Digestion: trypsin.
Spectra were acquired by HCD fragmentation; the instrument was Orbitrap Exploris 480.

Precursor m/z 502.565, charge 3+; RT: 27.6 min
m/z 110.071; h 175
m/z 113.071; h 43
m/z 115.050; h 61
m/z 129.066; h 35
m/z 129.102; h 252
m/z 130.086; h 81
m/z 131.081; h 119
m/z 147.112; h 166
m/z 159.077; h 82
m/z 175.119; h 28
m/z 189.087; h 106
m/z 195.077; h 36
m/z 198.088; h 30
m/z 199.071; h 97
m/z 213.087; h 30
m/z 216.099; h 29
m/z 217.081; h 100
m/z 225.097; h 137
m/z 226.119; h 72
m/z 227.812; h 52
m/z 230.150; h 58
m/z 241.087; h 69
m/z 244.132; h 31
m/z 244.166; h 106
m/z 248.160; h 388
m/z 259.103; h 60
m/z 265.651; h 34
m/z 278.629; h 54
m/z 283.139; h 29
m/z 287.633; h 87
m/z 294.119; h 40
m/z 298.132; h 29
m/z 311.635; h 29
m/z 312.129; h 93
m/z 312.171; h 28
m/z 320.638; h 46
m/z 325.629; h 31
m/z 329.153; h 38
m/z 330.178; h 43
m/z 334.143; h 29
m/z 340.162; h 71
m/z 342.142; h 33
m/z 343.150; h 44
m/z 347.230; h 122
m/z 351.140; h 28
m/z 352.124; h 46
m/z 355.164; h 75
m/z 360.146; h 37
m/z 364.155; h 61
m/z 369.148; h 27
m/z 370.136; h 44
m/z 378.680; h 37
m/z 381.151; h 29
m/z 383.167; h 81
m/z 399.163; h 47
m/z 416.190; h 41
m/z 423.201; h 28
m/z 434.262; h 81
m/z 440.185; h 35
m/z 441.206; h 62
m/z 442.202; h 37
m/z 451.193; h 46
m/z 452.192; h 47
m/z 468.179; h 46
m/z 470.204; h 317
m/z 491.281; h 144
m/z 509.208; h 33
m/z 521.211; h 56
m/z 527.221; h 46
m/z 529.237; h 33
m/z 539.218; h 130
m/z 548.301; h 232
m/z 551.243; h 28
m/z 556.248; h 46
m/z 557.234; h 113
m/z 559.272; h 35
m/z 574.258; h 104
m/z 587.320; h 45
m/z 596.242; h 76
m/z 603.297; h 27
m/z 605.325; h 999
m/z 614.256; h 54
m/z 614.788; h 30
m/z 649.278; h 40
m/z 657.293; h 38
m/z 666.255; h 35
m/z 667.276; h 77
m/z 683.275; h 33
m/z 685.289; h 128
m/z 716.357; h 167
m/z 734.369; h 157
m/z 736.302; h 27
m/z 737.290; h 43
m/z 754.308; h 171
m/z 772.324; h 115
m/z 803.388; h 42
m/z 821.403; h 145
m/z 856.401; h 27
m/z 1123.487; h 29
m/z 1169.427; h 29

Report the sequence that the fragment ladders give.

Since the precursor at m/z 502.565 has charge 3+, its neutral mass is 1504.673 Da.

Reading the y ions from the C-terminus, with water plus a proton (19.018) as the start:
y1 147.112: +128.094 = K
y2 248.160: +101.048 = T
y3 347.230: +99.070 = V
y4 434.262: +87.032 = S
y5 491.281: +57.019 = G
y6 548.301: +57.020 = G
y7 605.325: +57.024 = G
y8 734.369: +129.044 = a gap consistent with E
y9 821.403: +87.034 = S
Whole peptide (MH+) minus the last y ion: 684.28 = an unresolved gap

b series read N-terminus first; origin at a proton (1.007):
b2 159.077: +158.070 = a gap consistent with A + S, or G + T
b4 383.167: +224.090 = a gap consistent with H + S
b5 470.204: +87.037 = S
b6 557.234: +87.030 = S
b7 685.289: +128.055 = Q
b8 772.324: +87.035 = S

Combined: [158.070][224.090]SSQS[129.044]GGGSVTK. These steps give only the mass of each gap.

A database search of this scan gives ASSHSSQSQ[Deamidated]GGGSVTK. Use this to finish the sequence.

Gap 158.070 -> AS (158.069)
Gap 224.090 -> SH (224.091)
Gap 129.044 -> Q[Deamidated] (129.043)
Total: 1504.675 Da calculated, 1504.673 Da from the precursor.

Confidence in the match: 0.99
Matched peaks: 147.112 -> y1; 248.160 -> y2; 347.230 -> y3; 434.262 -> y4; 491.281 -> y5; 548.301 -> y6; 605.325 -> y7; 734.369 -> y8; 821.403 -> y9; 159.077 -> b2; 383.167 -> b4; 470.204 -> b5; 557.234 -> b6; 685.289 -> b7; 343.150 -> b7(2+); 772.324 -> b8; 451.193 -> b9(2+); 129.102 -> y1-H2O; 130.086 -> y1-NH3; 230.150 -> y2-H2O; 265.651 -> y6-H2O(2+); 587.320 -> y7-H2O; 716.357 -> y8-H2O; 803.388 -> y9-H2O; 452.192 -> b5-H2O; 539.218 -> b6-H2O; 667.276 -> b7-H2O; 334.143 -> b7-H2O(2+); 754.308 -> b8-H2O; 131.081 -> a2; 442.202 -> a5; 529.237 -> a6; 657.293 -> a7; 115.050 -> GG internal; 189.087 -> SQ[Deamidated]-CO internal; 198.088 -> SQ-H2O internal; 199.071 -> SQ[Deamidated]-H2O internal; 216.099 -> SQ internal; 217.081 -> SQ[Deamidated] internal; 225.097 -> SH internal; 226.119 -> GSV-H2O internal; 244.132 -> GSV internal; 259.103 -> GGGS internal; 294.119 -> SSH-H2O internal; 312.129 -> SSH internal; 399.163 -> SSHS internal; 110.071 -> immonium H